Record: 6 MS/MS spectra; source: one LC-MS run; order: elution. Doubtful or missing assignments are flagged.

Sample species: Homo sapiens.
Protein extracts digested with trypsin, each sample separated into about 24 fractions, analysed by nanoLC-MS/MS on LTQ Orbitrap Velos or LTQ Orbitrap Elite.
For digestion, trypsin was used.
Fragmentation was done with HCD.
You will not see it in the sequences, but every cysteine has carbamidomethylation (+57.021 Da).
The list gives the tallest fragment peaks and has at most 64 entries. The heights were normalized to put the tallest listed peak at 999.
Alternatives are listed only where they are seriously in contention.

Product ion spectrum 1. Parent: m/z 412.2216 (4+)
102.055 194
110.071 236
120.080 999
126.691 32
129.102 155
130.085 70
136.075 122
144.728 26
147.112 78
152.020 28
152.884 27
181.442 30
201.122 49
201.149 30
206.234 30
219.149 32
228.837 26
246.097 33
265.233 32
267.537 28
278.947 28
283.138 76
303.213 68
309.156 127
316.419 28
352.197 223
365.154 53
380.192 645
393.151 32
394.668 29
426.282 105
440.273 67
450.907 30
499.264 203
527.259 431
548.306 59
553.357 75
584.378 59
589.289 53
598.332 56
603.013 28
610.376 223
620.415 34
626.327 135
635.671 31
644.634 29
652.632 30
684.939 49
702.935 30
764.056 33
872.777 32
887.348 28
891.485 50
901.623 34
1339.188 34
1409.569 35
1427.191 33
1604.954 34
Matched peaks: {"y1": 147.112, "y2": 303.213, "y3": 440.273, "y4": 553.357, "y5": 610.376, "y8": 891.485, "b3": 309.156, "b4": 380.192, "b5": 527.259, "b6": 626.327, "y1-H2O": 129.102, "y1-NH3": 130.085, "a4": 352.197, "a5": 499.264, "a6": 598.332, "int PNA": 283.138, "Imm-E": 102.055, "Imm-H": 110.071, "Imm-F": 120.080}
Putative peptide: PPNAFVEGSHGIHRK
Confidence: 99%
Next best: none found

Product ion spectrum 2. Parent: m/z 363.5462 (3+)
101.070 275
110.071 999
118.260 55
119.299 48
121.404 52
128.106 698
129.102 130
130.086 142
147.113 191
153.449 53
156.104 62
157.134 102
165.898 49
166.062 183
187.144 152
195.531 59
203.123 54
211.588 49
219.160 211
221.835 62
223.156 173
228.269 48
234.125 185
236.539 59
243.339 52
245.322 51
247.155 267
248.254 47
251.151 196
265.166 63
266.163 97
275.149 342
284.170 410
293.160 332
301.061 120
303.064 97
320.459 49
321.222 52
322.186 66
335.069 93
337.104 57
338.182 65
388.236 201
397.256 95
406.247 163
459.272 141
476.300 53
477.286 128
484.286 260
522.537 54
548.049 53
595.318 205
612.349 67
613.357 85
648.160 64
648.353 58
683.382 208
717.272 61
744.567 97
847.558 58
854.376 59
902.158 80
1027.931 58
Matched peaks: {"y1": 147.113, "y2": 284.170, "y3": 397.256, "y4": 484.286, "y5": 612.349, "y6": 683.382, "b1": 156.104, "b2": 293.160, "b3": 406.247, "b4": 477.286, "y1-H2O": 129.102, "y1-NH3": 130.086, "y2-H2O": 266.163, "y5-NH3": 595.318, "b2-H2O": 275.149, "b3-H2O": 388.236, "b4-H2O": 459.272, "b6-NH3²⁺": 338.182, "a1": 128.106, "a2": 265.166, "int HL-CO": 223.156, "int HL": 251.151, "int HLA": 322.186, "Imm-Q": 101.070, "Imm-H": 110.071}
Putative peptide: [+42.0106]-IHLAQSLHK
Confidence: 99%
Next best: none found

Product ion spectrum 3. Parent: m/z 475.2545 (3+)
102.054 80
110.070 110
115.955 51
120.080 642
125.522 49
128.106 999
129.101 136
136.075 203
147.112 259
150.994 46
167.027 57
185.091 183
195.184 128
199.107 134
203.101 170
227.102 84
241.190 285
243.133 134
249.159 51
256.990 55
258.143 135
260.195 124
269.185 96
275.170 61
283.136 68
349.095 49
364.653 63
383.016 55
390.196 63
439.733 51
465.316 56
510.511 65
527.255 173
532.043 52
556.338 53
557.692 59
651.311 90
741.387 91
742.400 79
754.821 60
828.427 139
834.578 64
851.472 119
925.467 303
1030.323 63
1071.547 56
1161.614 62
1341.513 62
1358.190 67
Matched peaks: {"y1": 147.112, "y2": 275.170, "y3": 390.196, "y4": 527.255, "y6": 741.387, "y8": 925.467, "b2": 269.185, "y1-H2O": 129.101, "y2-NH3": 258.143, "a1": 128.106, "a2": 241.190, "int PS": 185.091, "int TP": 199.107, "int LE": 243.133, "int PSTLHD": 651.311, "Imm-E": 102.054, "Imm-H": 110.070}
Putative peptide: [+42.0106]-LLETPSTLHDQK
Confidence: 99%
Next best: none found

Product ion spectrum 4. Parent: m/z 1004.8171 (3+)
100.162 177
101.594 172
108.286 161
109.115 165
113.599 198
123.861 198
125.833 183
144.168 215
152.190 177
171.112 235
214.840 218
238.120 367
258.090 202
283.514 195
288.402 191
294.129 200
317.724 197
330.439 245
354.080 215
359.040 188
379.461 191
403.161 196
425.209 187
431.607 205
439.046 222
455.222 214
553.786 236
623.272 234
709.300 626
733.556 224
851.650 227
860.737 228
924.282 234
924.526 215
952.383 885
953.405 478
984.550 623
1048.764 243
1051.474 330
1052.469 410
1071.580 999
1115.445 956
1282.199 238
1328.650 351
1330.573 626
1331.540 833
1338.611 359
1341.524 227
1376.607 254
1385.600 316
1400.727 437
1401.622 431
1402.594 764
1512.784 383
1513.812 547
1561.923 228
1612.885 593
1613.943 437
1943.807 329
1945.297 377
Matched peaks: {"y6": 709.300, "y8": 952.383, "y9": 1115.445, "y11": 1330.573, "b2": 171.112, "b9": 984.550, "b10": 1071.580, "b12": 1328.650, "b14": 1512.784}
Putative peptide: AVVSQRLTESPCALVASQYGWSGNM[+15.9949]ER
Confidence: 90%
Next best: none found

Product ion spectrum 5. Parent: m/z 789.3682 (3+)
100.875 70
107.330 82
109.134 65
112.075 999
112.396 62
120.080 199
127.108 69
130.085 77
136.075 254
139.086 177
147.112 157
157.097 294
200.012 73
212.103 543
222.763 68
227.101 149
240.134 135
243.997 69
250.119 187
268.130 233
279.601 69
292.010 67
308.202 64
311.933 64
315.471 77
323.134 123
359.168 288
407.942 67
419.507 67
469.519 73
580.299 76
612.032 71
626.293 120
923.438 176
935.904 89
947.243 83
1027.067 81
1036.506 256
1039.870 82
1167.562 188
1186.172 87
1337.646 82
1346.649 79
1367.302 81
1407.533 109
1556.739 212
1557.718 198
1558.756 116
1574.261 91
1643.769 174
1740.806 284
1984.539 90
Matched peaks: {"y1": 147.112, "y7": 923.438, "y8": 1036.506, "y9": 1167.562, "y12": 1556.739, "y13": 1643.769, "y14": 1740.806, "b2": 268.130, "b5": 626.293, "y1-NH3": 130.085, "y15-NH3²⁺": 935.904, "b2-H2O": 250.119, "a1": 112.075, "a2": 240.134, "int PN": 212.103, "Imm-F": 120.080, "Imm-Y": 136.075}
Putative peptide: [+42.0106]-PQPNFPSPEYMIFDHEFTK
Confidence: 90%
Next best: none found

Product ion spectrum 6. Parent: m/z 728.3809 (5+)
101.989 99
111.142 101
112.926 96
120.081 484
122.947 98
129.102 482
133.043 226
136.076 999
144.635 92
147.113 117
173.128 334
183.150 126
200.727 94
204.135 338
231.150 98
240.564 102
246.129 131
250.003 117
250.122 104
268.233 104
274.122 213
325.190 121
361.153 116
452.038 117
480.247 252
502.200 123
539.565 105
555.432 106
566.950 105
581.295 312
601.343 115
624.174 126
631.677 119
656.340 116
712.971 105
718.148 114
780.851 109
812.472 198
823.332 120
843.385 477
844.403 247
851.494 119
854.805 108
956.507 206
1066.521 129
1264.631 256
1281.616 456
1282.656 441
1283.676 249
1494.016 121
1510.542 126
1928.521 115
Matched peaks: {"y1": 147.113, "y2": 204.135, "y4": 480.247, "y5": 581.295, "y7": 843.385, "y1-H2O": 129.102, "int PIN": 325.190, "int SLC": 361.153, "Imm-F": 120.081, "Imm-C(cam)": 133.043, "Imm-Y": 136.076}
Putative peptide: RPFERLPADVSPINYSLCLKPDLLDFTFEGK
Confidence: 60%
Next best: none found